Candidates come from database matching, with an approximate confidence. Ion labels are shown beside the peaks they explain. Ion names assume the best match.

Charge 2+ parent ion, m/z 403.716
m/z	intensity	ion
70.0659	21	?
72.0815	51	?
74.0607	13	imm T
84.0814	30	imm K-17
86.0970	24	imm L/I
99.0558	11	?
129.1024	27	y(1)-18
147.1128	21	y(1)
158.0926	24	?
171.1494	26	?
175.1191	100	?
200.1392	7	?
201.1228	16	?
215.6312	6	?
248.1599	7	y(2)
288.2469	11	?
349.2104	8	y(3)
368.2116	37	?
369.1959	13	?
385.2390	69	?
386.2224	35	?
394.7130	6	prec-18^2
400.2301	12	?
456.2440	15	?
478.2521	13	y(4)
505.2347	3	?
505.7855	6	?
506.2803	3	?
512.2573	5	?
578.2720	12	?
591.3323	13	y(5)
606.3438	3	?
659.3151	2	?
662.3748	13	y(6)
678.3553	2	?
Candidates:
1) GSALETTK (0.99)
Matched intensity: 26% | Bonds covered: 6 of 7 | Residues whose order the peaks leave open: G1-S2

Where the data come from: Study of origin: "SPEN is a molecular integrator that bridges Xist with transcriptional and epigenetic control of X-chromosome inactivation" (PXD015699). Sample origin: Mus musculus. Experimental condition: material: nuclear extract; extract: GFP-trap immunoprecipitate. Enzyme used for proteolysis: trypsin. Instrument used: Q Exactive HF-X. Fragmentation used: HCD.